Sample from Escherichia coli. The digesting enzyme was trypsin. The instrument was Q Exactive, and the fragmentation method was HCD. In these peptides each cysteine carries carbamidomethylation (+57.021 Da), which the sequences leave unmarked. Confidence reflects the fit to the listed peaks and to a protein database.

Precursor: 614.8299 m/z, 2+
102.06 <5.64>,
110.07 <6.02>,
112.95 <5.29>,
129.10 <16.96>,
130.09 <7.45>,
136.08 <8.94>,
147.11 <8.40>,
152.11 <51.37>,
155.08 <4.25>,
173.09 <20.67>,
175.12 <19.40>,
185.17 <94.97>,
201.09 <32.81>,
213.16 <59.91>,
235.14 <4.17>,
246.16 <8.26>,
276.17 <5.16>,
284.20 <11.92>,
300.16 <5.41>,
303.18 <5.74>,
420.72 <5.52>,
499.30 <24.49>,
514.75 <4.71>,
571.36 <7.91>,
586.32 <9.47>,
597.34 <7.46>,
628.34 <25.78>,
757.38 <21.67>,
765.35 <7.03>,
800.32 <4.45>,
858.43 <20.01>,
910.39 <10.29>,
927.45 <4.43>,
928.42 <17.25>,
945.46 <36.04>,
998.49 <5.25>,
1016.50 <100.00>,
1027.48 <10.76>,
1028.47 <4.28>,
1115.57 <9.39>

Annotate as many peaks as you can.
E immonium (102.06), y1 (175.12), a2 (185.17), b2 (213.16), y2 (246.16), b3 (284.20), y7-18^2 (420.72), y4 (499.30), y5 (628.34), y6 (757.38), y7 (858.43), y8 (945.46), y9-18 (998.49), y9 (1016.50), y10 (1115.57)

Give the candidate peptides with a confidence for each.
IVASTEEGK[Crotonyl]AR
Confidence: 90%